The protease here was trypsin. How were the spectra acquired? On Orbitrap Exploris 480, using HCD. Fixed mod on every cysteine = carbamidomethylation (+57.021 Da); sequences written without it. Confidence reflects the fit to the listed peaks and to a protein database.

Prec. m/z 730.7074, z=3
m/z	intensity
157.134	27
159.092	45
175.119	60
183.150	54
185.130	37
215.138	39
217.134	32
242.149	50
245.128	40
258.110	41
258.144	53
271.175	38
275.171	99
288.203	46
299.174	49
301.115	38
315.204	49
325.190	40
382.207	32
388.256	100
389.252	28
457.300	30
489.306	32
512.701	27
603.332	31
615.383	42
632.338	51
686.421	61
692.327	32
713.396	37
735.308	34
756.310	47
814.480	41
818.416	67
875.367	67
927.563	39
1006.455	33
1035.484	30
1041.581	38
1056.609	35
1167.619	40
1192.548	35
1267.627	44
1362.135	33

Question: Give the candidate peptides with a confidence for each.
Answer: QGDPSSYGTIQELQANIIQK, firm, 99%

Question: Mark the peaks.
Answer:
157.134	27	?
159.092	45	?
175.119	60	?
183.150	54	?
185.130	37	?
215.138	39	?
217.134	32	?
242.149	50	?
245.128	40	?
258.110	41	?
258.144	53	y2-17
271.175	38	?
275.171	99	y2
288.203	46	?
299.174	49	internal ANI
301.115	38	b3
315.204	49	?
325.190	40	?
382.207	32	?
388.256	100	y3
389.252	28	?
457.300	30	?
489.306	32	?
512.701	27	?
603.332	31	?
615.383	42	y5
632.338	51	?
686.421	61	y6
692.327	32	?
713.396	37	?
735.308	34	?
756.310	47	?
814.480	41	y7
818.416	67	?
875.367	67	?
927.563	39	y8
1006.455	33	b10
1035.484	30	?
1041.581	38	?
1056.609	35	y9
1167.619	40	?
1192.548	35	?
1267.627	44	?
1362.135	33	?

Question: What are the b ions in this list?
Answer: b3 and b10.

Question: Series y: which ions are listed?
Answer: y2, y3, y5, y6, y7, y8 and y9.

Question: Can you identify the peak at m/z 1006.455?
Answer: The peak at m/z 1006.455 belongs to b10, i.e. the first 10 residues (QGDPSSYGTI), charge 1+.

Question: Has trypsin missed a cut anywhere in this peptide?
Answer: The peptide contains none.